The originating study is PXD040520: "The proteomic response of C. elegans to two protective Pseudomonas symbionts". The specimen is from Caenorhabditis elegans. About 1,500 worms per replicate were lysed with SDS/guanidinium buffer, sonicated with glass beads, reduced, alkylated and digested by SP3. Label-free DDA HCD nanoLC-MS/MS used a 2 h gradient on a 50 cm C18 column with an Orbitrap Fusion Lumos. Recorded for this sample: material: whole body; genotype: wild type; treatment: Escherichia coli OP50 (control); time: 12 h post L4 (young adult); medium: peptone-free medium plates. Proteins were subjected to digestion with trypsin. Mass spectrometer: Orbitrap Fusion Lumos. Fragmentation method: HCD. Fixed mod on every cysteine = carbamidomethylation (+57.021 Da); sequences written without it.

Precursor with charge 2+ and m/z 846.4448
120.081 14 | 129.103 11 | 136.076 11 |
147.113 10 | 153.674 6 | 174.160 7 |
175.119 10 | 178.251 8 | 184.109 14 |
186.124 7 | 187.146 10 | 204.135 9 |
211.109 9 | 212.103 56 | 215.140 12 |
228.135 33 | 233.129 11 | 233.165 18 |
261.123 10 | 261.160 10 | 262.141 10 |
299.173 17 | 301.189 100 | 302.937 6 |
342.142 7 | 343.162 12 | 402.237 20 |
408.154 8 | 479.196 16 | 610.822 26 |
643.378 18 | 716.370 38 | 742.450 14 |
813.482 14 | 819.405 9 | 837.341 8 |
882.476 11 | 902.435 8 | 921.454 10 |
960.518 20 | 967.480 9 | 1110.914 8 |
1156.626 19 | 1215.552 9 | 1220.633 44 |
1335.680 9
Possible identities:
1) IFPNPYM[+15.9949]AVAGLTPGK - almost certain, 99%
PTMs: oxidation on M7 | Elemental formula: C79H122N18O21S | Bonds covered: 10 of 15 | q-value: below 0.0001 | Protein's organism: Caenorhabditis elegans | Order not fixed by the main ion series: I1-F2, P3-N4, P5-Y6, A10-L12
Ion assignments: 301.19 is y3, 212.10 is int(PN), 1220.63 is y12, 716.37 is y14 2+, 228.14 is int(VAG), 610.82 is y12 2+, 402.24 is y4, 960.52 is y10, 233.17 is a2, 643.38 is y7, 299.17 is int(AVAG), 479.20 is int(PYM[+15.9949]A), 120.08 is immonium F, 184.11 is int(PN-CO), 813.48 is y9, 742.45 is y8, 215.14 is int(LT), 129.10 is y1-H2O, 233.13 is int(PY-CO), 136.08 is immonium Y, 261.16 is b2, 147.11 is y1, 261.12 is int(PY), 187.15 is int(LT-CO), 204.14 is y2, 186.12 is y2-H2O